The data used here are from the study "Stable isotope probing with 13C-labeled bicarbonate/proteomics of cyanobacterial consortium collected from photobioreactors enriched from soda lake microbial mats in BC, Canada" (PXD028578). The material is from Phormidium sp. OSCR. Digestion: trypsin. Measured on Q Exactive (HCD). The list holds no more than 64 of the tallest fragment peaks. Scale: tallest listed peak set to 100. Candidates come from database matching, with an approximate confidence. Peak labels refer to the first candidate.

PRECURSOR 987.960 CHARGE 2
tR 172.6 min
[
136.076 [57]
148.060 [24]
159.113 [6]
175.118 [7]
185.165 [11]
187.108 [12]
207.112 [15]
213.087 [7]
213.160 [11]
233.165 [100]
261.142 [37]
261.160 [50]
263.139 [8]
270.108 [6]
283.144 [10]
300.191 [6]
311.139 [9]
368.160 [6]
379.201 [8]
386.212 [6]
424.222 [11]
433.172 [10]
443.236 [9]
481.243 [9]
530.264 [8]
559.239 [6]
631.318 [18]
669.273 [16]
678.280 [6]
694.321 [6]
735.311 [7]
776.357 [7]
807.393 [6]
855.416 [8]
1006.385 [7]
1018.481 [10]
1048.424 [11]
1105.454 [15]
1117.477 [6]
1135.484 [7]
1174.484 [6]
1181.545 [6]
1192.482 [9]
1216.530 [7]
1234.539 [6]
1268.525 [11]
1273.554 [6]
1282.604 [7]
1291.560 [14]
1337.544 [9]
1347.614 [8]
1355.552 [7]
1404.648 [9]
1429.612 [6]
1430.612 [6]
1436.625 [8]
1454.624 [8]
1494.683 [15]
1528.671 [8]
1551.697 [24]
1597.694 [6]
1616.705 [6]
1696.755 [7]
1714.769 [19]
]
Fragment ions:
y(1)	148.060
y(2)	261.142
y(8)	855.416
y(9)	1018.481
y(10)	1181.545
y(11)	1282.604
y(13)	1494.683
y(14)	1551.697
y(14)++	776.357
b(2)	261.160
b(3)	424.222
b(4)	481.243
b(12)	1429.612
b(13)	1528.671
b(15)	1714.769
b(14)-H2O	1597.694
b(15)-H2O	1696.755
a(2)	233.165
int. VS-CO	159.113
int. VL-CO	185.165
int. VS	187.108
int. PD	213.087
int. VL	213.160
int. GPD	270.108
int. FY-CO	283.144
int. SVL	300.191
int. FY	311.139
int. FYG	368.160
int. YGPD	433.172
Imm-Y	136.076
b(12) isotope	1430.612
Rank 1: LFYGPDTYYGHDVSVLE, probability 99%
Modified residues: none
Formula: C93H127N19O29
Theoretical neutral mass: 1973.9047 Da
Intensity explained: 64%
Bond coverage: 11 of 16
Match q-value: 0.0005